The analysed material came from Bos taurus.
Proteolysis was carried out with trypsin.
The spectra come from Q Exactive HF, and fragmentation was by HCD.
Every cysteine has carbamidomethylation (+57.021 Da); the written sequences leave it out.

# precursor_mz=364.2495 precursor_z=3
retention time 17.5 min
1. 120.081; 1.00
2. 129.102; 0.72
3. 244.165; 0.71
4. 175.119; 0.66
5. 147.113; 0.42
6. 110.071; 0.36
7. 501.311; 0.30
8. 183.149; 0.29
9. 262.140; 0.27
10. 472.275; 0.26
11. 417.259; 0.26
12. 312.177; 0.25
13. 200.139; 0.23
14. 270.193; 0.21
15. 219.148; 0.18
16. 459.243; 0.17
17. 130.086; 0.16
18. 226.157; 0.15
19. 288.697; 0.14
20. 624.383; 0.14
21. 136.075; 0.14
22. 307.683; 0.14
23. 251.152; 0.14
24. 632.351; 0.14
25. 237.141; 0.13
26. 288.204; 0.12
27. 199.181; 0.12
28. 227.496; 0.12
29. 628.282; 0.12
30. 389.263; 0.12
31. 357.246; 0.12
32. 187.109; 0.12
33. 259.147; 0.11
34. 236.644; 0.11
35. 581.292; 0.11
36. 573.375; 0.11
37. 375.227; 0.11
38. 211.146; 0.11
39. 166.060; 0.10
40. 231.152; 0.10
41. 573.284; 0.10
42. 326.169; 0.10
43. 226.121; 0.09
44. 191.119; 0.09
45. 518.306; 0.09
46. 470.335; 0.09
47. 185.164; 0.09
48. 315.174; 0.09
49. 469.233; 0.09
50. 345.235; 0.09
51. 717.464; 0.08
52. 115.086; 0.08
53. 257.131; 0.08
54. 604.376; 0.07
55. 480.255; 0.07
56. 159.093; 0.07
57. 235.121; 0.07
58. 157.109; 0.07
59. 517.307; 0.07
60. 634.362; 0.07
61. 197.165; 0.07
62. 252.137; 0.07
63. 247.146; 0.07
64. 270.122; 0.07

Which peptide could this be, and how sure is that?
1. KKPPGLLLPK (prob. 0.99)

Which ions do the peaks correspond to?
129.102 [b2^2] | 130.086 [y1-NH3] | 147.113 [y1] | 226.157 [b4^2] | 244.165 [y2] | 252.137 [int(PPG)] | 357.246 [y3] | 470.335 [y4] | 604.376 [b6-NH3] | 717.464 [b7-NH3]